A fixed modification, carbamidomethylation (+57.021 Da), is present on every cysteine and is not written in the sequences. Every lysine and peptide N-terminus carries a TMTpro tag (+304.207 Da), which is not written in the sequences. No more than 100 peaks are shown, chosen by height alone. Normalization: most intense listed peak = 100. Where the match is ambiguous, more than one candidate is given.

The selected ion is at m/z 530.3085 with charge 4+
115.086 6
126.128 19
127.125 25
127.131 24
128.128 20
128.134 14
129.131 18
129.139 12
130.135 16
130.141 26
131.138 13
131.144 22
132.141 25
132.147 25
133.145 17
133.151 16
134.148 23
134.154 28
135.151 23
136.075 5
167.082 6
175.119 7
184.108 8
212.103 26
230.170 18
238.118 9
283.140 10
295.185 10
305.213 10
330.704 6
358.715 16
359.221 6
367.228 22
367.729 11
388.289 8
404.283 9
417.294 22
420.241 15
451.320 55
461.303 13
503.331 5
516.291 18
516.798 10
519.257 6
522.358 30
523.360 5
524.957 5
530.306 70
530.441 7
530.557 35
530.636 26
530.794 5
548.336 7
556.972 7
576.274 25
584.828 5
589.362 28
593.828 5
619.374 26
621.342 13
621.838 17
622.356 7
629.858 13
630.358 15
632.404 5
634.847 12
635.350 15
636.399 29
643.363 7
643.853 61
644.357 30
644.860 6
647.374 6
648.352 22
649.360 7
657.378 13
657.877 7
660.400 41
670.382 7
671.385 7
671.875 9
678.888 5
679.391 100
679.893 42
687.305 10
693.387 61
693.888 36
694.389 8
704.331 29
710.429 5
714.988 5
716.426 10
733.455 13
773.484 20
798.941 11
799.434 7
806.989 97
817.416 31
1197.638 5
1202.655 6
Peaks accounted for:
  126.128 reporter
  127.125 reporter
  127.131 reporter
  128.128 reporter
  128.134 reporter
  129.131 reporter
  129.139 reporter
  130.135 reporter
  130.141 reporter
  131.138 reporter
  131.144 reporter
  132.141 reporter
  132.147 reporter
  133.145 reporter
  133.151 reporter
  134.148 reporter
  134.154 reporter
  135.151 reporter
  184.108 PN-CO internal
  212.103 PN internal
  283.140 PNA internal
  305.213 intact tag
  358.715 y4-NH3 2+
  359.221 y4-NH3 2+ 13C
  367.228 y4 2+
  367.729 y4 2+ 13C
  420.241 b1
  451.320 y1
  516.291 b6 2+
  522.358 y2
  523.360 y2 13C
  530.306 precursor 4+
  530.557 precursor 4+ 13C
  584.828 b8-NH3 2+
  619.374 y3-NH3
  634.847 b9-H2O 2+
  635.350 b9-NH3 2+
  636.399 y3
  643.853 b9 2+
  644.357 b9 2+ 13C
  644.860 b9 2+ 13C2
  648.352 b3
  649.360 b3 13C
  670.382 y10-H2O 2+
  679.391 y10 2+
  679.893 y10 2+ 13C
  693.387 b10 2+
  693.888 b10 2+ 13C
  694.389 b10 2+ 13C2
  716.426 y4-NH3
  733.455 y4
  798.941 b12 2+
Sequence: DLDINRPGTVPNAK (99%)
Modified residues: only the fixed ones
Calculated mass: 2117.2090 Da
Mass error: -1.9 ppm
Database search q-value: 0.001
From protein: Protein NDRG4 (NDRG4, Q9ULP0)
Order not shown by the fragments: L2-D3, N5-R6, P7-T9
Likely interfering peptide: VGQALLQGNTER/3 at m/z 530.63, with y1 175.119, b2 461.303, y5 576.274, b3 589.362, b4 660.400, y6 704.331, b5 773.484, y7 817.416

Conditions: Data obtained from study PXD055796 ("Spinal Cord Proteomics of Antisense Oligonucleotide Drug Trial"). Species: Homo sapiens. Urea lysis, LysC/trypsin digestion, HLB desalting, TMT labelling with a pooled internal standard per batch, high-pH reversed-phase offline fractionation, nano C18 180-min gradient, data-dependent HCD MS/MS on Orbitrap Astral. Conditions of this sample: run type: fraction series; material: spinal cord tissue; extract: high-pH reversed-phase peptide fraction; fraction: 86. enzyme=trypsin. Peptides were fragmented with HCD and the spectra were recorded on Orbitrap Astral.